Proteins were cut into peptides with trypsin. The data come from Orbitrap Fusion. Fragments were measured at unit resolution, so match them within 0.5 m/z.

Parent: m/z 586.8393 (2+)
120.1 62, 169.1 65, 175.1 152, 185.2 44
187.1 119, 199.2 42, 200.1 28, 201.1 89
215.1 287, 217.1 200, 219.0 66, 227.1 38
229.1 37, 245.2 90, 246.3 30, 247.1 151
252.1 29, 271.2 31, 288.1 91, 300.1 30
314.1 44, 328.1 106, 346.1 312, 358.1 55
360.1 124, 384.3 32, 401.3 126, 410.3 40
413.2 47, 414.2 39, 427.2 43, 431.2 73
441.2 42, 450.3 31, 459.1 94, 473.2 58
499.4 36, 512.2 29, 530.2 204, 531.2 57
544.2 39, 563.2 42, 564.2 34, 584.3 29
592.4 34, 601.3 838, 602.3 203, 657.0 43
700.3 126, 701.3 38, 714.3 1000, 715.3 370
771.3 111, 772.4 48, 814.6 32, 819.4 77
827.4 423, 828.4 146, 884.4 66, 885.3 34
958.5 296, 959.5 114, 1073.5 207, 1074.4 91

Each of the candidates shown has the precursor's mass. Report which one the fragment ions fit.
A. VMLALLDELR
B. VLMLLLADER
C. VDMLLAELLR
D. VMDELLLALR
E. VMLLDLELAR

Answer: C (VDMLLAELLR). For the b and y ions, the match counts are 4 for A, 2 for B, 16 for C, 9 for D and 5 for E.

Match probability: 99%
What each peak is: 175.1 (y1); 187.1 (a2); 215.1 (b2); 271.2 (y2-17); 288.1 (y2); 328.1 (b3-18); 346.1 (b3); 384.3 (y3-17); 401.3 (y3); 431.2 (a4); 441.2 (b4-18); 459.1 (b4); 512.2 (y4-18); 530.2 (y4); 531.2 (y4 13C); 544.2 (a5); 584.3 (y5-17); 601.3 (y5); 602.3 (y5 13C); 714.3 (y6); 715.3 (y6 13C); 827.4 (y7); 828.4 (y7 13C); 885.3 (b8); 958.5 (y8); 959.5 (y8 13C); 1073.5 (y9); 1074.4 (y9 13C)